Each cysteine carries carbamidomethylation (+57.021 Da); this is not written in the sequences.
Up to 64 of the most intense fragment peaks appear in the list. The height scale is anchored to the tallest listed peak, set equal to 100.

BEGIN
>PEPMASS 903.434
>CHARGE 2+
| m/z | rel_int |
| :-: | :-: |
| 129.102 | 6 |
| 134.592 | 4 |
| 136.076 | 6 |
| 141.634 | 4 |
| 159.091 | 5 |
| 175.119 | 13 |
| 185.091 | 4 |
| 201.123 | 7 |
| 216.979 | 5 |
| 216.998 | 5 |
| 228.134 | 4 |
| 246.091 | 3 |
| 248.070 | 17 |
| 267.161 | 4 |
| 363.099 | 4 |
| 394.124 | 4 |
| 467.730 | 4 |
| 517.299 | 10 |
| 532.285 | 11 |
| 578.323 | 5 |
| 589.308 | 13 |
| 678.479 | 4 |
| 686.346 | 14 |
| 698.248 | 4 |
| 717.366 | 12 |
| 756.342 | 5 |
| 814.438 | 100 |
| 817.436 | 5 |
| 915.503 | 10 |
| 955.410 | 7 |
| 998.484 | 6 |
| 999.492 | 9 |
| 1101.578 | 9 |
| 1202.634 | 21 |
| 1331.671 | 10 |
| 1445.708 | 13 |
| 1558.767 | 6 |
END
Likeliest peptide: SCLNETWVVQGPPYR
Confidence in the match: confident
Modified residues: only the fixed ones; Backbone bonds with an ion: 10 of 14; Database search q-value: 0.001; Taxon: Rattus norvegicus; Precursor neutral mass: 1804.853 Da
Fragment annotation: imm Y 136.076; imm W 159.091; y1 175.119; b2 248.070; y4 532.285; y5 589.308; y6 717.366; y8 915.503; y9 1101.578; y10 1202.634; y11 1331.671; y12 1445.708

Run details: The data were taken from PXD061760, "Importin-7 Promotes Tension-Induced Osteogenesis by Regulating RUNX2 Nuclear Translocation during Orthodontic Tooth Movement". Sample organism: Rattus norvegicus. Experimental condition: material: bone marrow mesenchymal stem cells (lysate); pull-down: anti-IPO7 antibody; extract: immunoprecipitate. Proteins were cut into peptides with trypsin. Acquisition instrument: Q Exactive. Fragments with a clear isotope pattern were recalculated as singly charged ions.